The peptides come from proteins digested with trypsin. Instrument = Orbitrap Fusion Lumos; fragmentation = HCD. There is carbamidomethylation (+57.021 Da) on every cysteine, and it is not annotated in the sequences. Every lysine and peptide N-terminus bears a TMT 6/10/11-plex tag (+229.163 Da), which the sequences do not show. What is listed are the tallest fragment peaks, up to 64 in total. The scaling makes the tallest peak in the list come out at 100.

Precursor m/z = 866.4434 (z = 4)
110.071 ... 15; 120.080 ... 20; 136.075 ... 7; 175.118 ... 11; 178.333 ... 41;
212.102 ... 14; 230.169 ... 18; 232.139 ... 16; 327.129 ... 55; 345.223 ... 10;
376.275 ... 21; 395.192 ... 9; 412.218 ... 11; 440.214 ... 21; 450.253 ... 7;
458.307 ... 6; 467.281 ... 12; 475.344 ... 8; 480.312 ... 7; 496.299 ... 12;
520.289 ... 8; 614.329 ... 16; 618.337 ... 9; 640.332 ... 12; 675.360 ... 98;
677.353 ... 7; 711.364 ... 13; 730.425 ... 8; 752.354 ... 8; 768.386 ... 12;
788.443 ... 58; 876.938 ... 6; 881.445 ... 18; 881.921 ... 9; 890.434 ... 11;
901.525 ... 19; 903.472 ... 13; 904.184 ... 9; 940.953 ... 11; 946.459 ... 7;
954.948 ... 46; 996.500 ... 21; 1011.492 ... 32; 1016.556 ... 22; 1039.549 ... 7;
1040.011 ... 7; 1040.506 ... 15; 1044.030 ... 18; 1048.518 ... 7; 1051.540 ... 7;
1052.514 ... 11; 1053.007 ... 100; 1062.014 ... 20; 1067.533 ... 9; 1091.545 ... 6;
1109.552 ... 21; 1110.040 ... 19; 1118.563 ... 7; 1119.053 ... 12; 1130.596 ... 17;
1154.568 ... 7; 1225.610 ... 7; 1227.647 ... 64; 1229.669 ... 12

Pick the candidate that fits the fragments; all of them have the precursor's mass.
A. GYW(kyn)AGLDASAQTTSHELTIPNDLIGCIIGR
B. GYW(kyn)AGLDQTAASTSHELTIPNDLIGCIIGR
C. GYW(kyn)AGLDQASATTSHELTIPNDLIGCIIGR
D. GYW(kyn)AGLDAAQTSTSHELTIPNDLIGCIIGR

Final answer: A, GYW(kyn)AGLDASAQTTSHELTIPNDLIGCIIGR. Matches (b and y ions) = 25 for A, 23 for B, 22 for C and 23 for D.

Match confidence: 90%
Peak annotations: 175.118: y1, 232.139: y2, 345.223: y3, 458.307: y4, 618.337: y5, 675.360: y6, 788.443: y7, 901.525: y8, 1016.556: y9, 1130.596: y10, 1227.647: y11, 614.329: y11^2+, 450.253: b2, 640.332: b3, 711.364: b4, 768.386: b5, 996.500: b7, 1067.533: b8, 1154.568: b9, 1225.610: b10, 890.434: b15^2+, 954.948: b16^2+, 1011.492: b17^2+, 1062.014: b18^2+, 1118.563: b19^2+, 881.921: b15-17^2+, 1053.007: b18-18^2+, 1109.552: b19-18^2+, 1110.040: b19-17^2+, 212.102: internal-PN, 327.129: internal-PND, 440.214: internal-IPND, 110.071: Imm-H, 136.075: Imm-Y, 230.169: tag ion